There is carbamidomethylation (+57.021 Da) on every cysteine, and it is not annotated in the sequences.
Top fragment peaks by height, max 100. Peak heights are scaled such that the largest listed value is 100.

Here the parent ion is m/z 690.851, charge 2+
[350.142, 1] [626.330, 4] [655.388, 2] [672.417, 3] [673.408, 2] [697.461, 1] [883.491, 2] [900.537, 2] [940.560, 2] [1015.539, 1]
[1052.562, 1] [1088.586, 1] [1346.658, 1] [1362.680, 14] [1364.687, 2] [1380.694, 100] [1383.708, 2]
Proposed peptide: EYGMIDEVLRR - 0.90
Modifications: none | Formula: C59H97N17O19S | Explained intensity: 81% | Protein match: ATP-dependent Clp protease proteolytic subunit (clpP, A0A1M6RHV8) | Location: 213-223 | Organism: Flavobacterium johnsoniae
Labelled peaks: y(10)^2 at 626.330; y(5)-NH3 at 655.388; y(5) at 672.417; y(7)-NH3 at 883.491; y(7) at 900.537; y(9) at 1088.586; parent at 1380.694

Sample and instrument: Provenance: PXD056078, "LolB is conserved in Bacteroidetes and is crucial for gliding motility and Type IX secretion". The analysed material came from Flavobacterium johnsoniae. The peptides come from proteins digested with trypsin. Source instrument: timsTOF Pro.